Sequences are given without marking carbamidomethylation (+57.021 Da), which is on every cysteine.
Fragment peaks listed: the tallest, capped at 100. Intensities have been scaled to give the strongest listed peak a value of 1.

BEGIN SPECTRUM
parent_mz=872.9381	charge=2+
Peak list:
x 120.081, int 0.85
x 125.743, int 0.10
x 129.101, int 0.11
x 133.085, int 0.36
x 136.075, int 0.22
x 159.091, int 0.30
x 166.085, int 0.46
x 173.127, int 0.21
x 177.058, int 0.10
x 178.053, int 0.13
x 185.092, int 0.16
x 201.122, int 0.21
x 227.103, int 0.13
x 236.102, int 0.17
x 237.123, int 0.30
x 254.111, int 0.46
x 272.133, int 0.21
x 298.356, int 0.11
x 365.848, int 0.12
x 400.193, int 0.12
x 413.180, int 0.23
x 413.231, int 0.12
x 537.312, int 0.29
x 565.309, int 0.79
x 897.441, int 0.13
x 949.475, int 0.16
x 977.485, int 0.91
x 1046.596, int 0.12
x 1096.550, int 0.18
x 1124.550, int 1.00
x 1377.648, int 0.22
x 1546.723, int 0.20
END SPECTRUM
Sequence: DRPPVPWEFPSSLAF 0.99
Molecular formula: C84H117N19O22
Theoretical neutral mass: 1743.8621 Da
Matched intensity: 70%
Source protein: Dynein axonemal heavy chain 17 (Dnah17, Q69Z23)
Species: Mus musculus
Termini: one end was not made by the enzyme
Fragment assignments:
imm F	120.08
imm W	159.09
y1	166.09
internal SL-CO	173.13
internal PS	185.09
internal SL	201.12
y2	237.12
b2	272.13
internal PWE	413.18
a5	537.31
b5	565.31
y8	897.44
b8	977.49
a9	1096.55
b9	1124.55
b12-H2O	1377.65

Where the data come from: The sample was sourced from Mus musculus. Experimental condition: strain: C57BL/6J; material: testis; time: 8 weeks of age; extract: calmodulin immunoprecipitation eluate. Enzymatic digestion was performed using trypsin. The mass spectrometer used for acquisition was Q Exactive HF. The peak lists were processed by MaxQuant, which moves fragments of known charge to their 1+ m/z.